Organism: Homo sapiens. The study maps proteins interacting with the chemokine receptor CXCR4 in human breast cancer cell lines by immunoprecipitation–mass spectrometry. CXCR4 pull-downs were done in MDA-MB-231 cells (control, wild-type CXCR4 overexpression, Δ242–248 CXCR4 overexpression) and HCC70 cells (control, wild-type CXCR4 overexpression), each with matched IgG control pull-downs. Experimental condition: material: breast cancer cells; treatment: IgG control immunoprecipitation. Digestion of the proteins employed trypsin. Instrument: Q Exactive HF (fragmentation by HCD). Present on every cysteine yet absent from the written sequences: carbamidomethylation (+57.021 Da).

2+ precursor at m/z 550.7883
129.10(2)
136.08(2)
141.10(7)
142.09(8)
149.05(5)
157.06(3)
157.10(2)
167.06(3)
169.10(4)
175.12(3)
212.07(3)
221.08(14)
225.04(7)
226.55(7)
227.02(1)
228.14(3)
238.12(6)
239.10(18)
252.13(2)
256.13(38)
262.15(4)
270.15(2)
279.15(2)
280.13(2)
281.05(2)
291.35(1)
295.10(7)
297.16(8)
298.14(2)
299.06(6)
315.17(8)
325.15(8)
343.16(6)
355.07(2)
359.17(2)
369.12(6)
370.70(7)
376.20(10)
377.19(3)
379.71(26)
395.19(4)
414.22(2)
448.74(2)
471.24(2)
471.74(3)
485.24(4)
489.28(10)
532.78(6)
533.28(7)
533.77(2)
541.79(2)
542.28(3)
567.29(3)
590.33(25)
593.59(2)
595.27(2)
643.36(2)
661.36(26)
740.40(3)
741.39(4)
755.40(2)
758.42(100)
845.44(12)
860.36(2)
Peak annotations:
- y5, 661.36
- y6, 758.42
- y6²⁺, 379.71
- y7, 845.44
- b1, 142.09
- b2, 256.13
- b3, 343.16
- y1-H2O, 129.10
- y5-H2O, 643.36
- y6-H2O, 740.40
- y6-NH3, 741.39
- y6-H2O²⁺, 370.70
- y7-H2O²⁺, 414.22
- y8-H2O²⁺, 471.24
- y8-NH3²⁺, 471.74
- b2-H2O, 238.12
- b3-H2O, 325.15
- b5-H2O²⁺, 280.13
- a2, 228.14
- a3, 315.17
- precursor-H2O²⁺, 541.79
- precursor-NH3²⁺, 542.28
- Imm-Y, 136.08
Likeliest peptide: [Formyl]-INSPHYLTK
Reliability: moderate
Precursor neutral mass: 1099.562 Da